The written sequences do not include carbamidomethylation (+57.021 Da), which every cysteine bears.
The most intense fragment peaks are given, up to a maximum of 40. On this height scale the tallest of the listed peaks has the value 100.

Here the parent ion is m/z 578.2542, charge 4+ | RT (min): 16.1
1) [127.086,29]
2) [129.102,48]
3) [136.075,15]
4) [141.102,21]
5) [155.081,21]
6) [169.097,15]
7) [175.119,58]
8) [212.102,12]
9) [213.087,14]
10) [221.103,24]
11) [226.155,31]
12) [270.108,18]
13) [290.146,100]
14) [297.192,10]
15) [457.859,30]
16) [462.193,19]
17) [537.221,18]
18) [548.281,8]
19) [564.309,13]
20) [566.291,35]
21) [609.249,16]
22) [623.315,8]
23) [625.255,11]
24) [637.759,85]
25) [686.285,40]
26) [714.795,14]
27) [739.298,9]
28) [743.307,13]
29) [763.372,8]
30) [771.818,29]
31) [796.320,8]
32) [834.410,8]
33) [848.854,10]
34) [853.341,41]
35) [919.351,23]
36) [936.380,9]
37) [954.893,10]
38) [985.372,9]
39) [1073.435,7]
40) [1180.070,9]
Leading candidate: MDTPPLSDSESESDESLVTDR (possible, 60%)
Assigned peaks:
  175.12 y1
  290.15 y2
  1073.44 b10

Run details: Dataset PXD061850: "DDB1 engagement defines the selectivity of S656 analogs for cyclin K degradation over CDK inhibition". Organism: Homo sapiens. Sample details: strain: OCI-AML5; material: cells. Proteins were digested with trypsin. Measured on Q Exactive HF (HCD).